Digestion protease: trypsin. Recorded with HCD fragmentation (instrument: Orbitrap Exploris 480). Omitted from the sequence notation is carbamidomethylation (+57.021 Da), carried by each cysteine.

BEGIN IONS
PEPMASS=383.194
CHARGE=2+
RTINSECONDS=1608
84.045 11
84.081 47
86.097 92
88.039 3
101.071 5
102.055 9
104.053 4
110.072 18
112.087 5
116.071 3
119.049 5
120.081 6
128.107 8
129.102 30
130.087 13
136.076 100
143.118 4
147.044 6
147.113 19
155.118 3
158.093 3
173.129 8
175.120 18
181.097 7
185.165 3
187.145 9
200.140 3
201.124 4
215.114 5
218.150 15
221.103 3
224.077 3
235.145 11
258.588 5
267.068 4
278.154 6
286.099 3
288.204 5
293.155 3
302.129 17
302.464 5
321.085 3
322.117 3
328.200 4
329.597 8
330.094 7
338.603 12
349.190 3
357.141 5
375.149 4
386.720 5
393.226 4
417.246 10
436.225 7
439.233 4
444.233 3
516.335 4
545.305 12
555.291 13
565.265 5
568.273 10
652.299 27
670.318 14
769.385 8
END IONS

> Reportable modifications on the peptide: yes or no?
Nope.

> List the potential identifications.
1. ISESAMK [99%]

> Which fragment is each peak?
147.113  y1
278.154  y2
349.190  y3
436.225  y4
565.265  y5
652.299  y6
201.124  b2
129.102  y1-H2O
130.087  y1-NH3
173.129  a2
375.149  internal SESA
84.045  immonium E-H2O
84.081  immonium K-NH3
86.097  immonium L/I
102.055  immonium E
104.053  immonium M

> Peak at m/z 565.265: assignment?
m/z 565.265 represents y5, namely the last 5 residues (ESAMK), charge 1+.